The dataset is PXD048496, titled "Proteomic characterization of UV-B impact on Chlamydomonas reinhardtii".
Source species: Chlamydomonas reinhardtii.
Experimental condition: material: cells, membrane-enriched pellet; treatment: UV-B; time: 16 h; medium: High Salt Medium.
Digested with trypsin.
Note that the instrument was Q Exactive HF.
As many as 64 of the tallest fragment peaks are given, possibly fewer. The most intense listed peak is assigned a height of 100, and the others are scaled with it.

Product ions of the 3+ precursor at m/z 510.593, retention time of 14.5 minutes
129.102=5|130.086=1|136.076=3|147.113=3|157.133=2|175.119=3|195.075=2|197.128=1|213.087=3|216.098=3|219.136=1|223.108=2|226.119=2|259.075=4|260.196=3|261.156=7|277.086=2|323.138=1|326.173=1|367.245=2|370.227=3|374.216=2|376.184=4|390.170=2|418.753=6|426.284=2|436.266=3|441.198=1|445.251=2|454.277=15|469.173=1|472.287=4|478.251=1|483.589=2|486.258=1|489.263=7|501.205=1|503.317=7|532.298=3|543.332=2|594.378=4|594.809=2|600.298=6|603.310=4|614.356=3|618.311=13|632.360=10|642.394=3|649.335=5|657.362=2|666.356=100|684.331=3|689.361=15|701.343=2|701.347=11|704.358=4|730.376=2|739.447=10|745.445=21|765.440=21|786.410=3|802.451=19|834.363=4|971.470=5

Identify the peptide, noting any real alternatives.
RPLSPDVM[Oxidation]EIDNK, 0.99

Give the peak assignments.
129.102 [y1-H2O], 130.086 [y1-NH3], 147.113 [y1], 175.119 [b3-H2O(2+)], 213.087 [int PD], 259.075 [int M[Oxidation]E-H2O], 261.156 [y2], 277.086 [int M[Oxidation]E], 367.245 [b3], 376.184 [y3], 390.170 [int M[Oxidation]EI], 426.284 [a4], 436.266 [b4-H2O], 454.277 [b4], 489.263 [y4], 600.298 [y5-H2O], 618.311 [y5], 649.335 [b6-NH3], 666.356 [b6], 701.347 [y6-CH4SO]

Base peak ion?
At m/z 666.356: b6, corresponding to the first 6 residues (RPLSPD), charge 1+.

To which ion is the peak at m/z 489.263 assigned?
m/z 489.263 = y4; the last 4 residues (IDNK), charge 1+.

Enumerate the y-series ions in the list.
y1, y2, y3, y4 and y5.